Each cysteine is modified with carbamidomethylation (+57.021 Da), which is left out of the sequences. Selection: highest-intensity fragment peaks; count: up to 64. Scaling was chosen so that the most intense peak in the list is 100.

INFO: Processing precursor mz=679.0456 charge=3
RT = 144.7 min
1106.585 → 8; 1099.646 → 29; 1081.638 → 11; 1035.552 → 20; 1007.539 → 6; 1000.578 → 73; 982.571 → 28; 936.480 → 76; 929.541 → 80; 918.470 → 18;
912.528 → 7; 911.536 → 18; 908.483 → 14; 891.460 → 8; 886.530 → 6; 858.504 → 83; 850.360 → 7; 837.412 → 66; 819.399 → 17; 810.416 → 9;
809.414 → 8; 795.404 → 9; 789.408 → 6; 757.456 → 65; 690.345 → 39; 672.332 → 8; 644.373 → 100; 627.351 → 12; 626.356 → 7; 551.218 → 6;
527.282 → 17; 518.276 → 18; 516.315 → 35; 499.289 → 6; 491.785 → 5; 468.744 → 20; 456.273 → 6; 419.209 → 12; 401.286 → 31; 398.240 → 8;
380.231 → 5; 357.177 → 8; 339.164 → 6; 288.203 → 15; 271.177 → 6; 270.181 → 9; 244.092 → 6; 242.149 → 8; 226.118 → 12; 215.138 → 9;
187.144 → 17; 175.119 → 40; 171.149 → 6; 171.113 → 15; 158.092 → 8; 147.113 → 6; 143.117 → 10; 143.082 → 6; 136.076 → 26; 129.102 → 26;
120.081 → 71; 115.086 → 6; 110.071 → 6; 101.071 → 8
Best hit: [Formyl]-LKQEYFVVAATLQDIIR (strong, 85%)
Elemental formula: C94H151N23O27; Calculated mass: 2034.1150 Da; Precursor error: -0.0 ppm; Intensity explained: 91%; Cleavages seen: 15 of 16
Peak labels: imm Q (101.071), internal AA-CO (115.086), imm F (120.081), imm Y (136.076), internal AA (143.082), internal VA-CO (143.117), y1-NH3 (158.092), internal VA (171.113), y1 (175.119), internal TL-CO (187.144), internal TL (215.138), internal LQ (242.149), internal QD (244.092), b2 (270.181), y2-NH3 (271.177), y2 (288.203), internal LQD (357.177), b3-H2O (380.231), b3 (398.240), y3 (401.286), b6^2+ (419.209), y8-H2O^2+ (456.273), b7^2+ (468.744), y9-H2O^2+ (491.785), y4-NH3 (499.289), y4 (516.315), b8^2+ (518.276), b4 (527.282), y5-H2O (626.356), y5-NH3 (627.351), y5 (644.373), b5-H2O (672.332), b5 (690.345), y6 (757.456), b14-NH3^2+ (809.414), b6-H2O (819.399), b6 (837.412), y7 (858.504), a7 (908.483), y8-H2O (911.536), b7-H2O (918.470), y8 (929.541), b7 (936.480), y9-H2O (982.571), y9 (1000.578), b8 (1035.552), y10-H2O (1081.638), y10 (1099.646), b9 (1106.585)

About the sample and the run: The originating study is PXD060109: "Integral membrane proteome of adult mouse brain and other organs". The sample comes from Mus musculus. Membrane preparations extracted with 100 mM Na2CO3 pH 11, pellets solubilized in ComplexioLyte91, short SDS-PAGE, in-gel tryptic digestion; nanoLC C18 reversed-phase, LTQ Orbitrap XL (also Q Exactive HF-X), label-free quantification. Conditions of this sample: genotype: wild type; material: skeletal muscle; extract: integral membrane fraction (carbonate-extracted); time: adult. The protease here was trypsin.